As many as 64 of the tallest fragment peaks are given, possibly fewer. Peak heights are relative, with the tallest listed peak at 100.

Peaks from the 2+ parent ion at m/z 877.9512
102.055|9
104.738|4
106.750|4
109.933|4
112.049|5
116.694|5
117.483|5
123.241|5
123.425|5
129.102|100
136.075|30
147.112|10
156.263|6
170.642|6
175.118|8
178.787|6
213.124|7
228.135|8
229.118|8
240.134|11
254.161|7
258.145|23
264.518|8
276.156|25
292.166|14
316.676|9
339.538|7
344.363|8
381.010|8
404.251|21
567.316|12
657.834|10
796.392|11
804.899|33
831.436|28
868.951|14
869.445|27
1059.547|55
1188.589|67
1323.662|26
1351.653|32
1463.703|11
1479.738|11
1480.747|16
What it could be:
#1 RPTFTVEIDEYKEK 99%
Modifications: none
Elemental formula: C79H123N19O26
Mass error: -0.5 ppm
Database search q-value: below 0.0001
Precursor neutral mass: 1753.888 Da
Order not shown by the fragments: R1-P2, T3-E7, I8-D9
Peak annotations:
y1	147.112
y2	276.156
y3	404.251
y4	567.316
b2	254.161
b7	831.436
b9	1059.547
b10	1188.589
b11	1351.653
b12	1479.738
b13(2+)	804.899
y1-H2O	129.102
y2-H2O	258.145
b13-NH3(2+)	796.392
a11	1323.662
precursor-H2O(2+)	868.951
precursor-NH3(2+)	869.445
internal VE	229.118
internal YK	292.166
imm(E)	102.055
imm(Y)	136.075
b12 13C	1480.747

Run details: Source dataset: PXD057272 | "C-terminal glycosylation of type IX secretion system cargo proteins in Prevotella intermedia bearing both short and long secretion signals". This one is from Prevotella intermedia ATCC 25611 = DSM 20706. Sample conditions: strain: ATCC 25611; medium: brain-heart infusion and tryptic soy broth with hemin, vitamin K and cysteine; time: 24 h growth. Digestion was done with trypsin. Acquired on Orbitrap Fusion Lumos.